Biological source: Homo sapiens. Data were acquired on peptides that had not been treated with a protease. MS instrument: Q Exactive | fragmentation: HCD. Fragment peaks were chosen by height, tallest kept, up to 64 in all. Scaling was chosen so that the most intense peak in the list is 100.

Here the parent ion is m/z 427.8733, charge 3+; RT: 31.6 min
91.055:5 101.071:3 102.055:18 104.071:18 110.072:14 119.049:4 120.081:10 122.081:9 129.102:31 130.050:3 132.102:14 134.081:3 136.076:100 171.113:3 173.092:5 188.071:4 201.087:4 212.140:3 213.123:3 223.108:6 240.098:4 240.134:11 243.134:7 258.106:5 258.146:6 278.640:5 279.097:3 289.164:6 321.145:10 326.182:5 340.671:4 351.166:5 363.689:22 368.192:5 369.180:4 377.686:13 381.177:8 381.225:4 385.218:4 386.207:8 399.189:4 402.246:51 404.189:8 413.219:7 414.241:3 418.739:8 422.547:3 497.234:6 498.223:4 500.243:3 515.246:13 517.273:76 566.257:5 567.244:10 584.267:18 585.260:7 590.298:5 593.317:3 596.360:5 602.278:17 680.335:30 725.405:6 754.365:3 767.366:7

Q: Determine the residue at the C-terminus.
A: Leucine or isoleucine (L/I).

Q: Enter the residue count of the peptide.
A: 10 residues long.

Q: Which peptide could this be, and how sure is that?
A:
  KEQESYDNRL (99%)

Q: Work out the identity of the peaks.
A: 136.076 imm Y, 517.273 y_4, 402.246 y_3, 680.335 y_5, 584.267 b_5-H2O, 102.055 imm E, 602.278 b_5, 132.102 y_1, 515.246 b_4, 240.134 b_2-H2O, 567.244 b_9-NH3++, 386.207 b_3, 767.366 y_6, 497.234 b_4-H2O, 258.146 b_2, 258.106 EQ internal, 368.192 b_3-H2O, 385.218 y_3-NH3, 340.671 y_5++, 498.223 b_4-NH3, 240.098 EQ-H2O internal, 369.180 b_3-NH3, 500.243 y_4-NH3, 101.071 imm Q, 279.097 YD internal

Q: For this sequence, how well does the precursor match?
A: Calculation gives m/z 427.8738, hence an error of -1.3 ppm.

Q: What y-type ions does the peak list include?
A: y1, y3, y4, y5 and y6.